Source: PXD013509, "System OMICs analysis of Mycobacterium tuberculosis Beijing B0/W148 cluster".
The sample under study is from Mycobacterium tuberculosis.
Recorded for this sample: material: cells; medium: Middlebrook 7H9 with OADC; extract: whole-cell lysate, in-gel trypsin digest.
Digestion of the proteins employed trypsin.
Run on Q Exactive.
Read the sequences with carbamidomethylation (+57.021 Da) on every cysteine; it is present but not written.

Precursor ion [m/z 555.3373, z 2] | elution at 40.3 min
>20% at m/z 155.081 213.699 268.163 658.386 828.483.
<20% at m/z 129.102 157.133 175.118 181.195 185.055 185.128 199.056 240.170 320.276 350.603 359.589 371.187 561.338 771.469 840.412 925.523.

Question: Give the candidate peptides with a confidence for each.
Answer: IAPGLPSSVIR
Assignment confidence: 0.99

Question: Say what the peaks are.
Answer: 155.081 = int. PG; 157.133 = a(2); 175.118 = y(1); 185.128 = b(2); 268.163 = int. PGL; 561.338 = y(5); 658.386 = y(6); 771.469 = y(7); 828.483 = y(8)

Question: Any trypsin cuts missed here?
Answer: Missed cleavages: none.

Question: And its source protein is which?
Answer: Indole-3-glycerol phosphate synthase (trpC, P9WFX7), residues 206 to 216.

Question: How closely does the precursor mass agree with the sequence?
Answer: Using the theoretical m/z of 555.3375, one obtains an error of -0.4 ppm.

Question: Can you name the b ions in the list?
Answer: b2.